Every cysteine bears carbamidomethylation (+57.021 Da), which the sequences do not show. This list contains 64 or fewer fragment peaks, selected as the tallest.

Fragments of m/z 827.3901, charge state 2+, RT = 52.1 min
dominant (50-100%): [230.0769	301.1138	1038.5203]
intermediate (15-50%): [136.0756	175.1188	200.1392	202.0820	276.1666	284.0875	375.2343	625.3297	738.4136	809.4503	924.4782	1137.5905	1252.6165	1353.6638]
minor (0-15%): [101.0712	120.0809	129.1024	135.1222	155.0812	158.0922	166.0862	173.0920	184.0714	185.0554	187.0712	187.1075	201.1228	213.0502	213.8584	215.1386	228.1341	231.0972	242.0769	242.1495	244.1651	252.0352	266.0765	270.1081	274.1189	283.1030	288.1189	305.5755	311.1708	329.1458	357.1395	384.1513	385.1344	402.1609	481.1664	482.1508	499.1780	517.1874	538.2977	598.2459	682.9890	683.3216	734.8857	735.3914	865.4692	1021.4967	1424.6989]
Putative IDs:
  NDATDVNDALSYVTR [0.99]
PTMs: none
Error: +0.9 ppm
Cleavages seen: 13 of 14
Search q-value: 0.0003
Protein match: Collagen alpha-1(VI) chain (Col6a1, Q04857)
Protein positions: 908-922
Taxon: Mus musculus
Neutral mass: 1652.766 Da
Peptide ends: one end was not made by the enzyme
Matched peaks:
b2 230.0769
y9 1038.5203
b3 301.1138
y7 809.4503
y5 625.3297
y11 1252.6165
y12 1353.6638
y10 1137.5905
y8 924.4782
a2 202.0820
imm(Y) 136.0756
y1 175.1188
y6 738.4136
y2 276.1666
b3-NH3 284.0875
y3 375.2343
y4 538.2977
b5 517.1874
b5-H2O 499.1780
b4-NH3 385.1344
internal DAT 288.1189
internal DAT-H2O 270.1081
internal AT 173.0920
b2-NH3 213.0502
b4 402.1609
b3-H2O 283.1030
b4-H2O 384.1513
internal DA 187.0712
y9-NH3 1021.4967
y13 1424.6989
internal LS 201.1228
b6-H2O 598.2459
y1-NH3 158.0922
internal DVN 329.1458
internal AT-H2O 155.0812

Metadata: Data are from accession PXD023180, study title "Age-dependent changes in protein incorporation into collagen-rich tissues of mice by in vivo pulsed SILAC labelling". The biological material was derived from Mus musculus. Digestion protease: trypsin. The technique used to fragment the peptides was HCD.